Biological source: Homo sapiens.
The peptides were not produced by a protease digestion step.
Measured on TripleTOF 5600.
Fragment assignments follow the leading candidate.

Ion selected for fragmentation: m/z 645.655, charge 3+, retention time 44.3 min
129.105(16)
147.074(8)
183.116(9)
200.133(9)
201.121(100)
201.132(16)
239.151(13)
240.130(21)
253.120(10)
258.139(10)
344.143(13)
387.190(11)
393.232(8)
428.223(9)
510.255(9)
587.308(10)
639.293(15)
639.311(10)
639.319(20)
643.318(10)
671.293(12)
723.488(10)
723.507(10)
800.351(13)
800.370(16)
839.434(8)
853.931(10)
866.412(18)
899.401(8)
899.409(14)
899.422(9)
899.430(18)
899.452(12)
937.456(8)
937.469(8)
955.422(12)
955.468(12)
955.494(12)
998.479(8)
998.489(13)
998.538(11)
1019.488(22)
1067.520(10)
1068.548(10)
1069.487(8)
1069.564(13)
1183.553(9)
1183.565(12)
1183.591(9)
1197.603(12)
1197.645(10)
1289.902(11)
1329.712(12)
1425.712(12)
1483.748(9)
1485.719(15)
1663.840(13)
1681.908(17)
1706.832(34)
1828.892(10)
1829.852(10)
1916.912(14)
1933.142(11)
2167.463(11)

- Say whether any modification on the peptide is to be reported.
  No modification to report.

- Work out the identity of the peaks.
  y2 +FS: 253.120
y4 +KE: 510.255
y5 +E: 639.293
y7 +NL: 866.412
y8 +A: 937.469
y12: 1329.712
y15 +DYV: 1706.832
y15^2+: 853.931
b3 +DID: 344.143
b7: 800.351
b8 +V: 899.422
b9 +V: 998.489
b10 +A: 1069.564
b11 +N: 1183.565
b13 +LE: 1425.712
b16 +KEF: 1829.852
y9-17: 1019.488
a2: 201.121
int EKE: 387.190

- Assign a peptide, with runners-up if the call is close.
  DIDYVHGVVANLEKEFS (prob. 99%)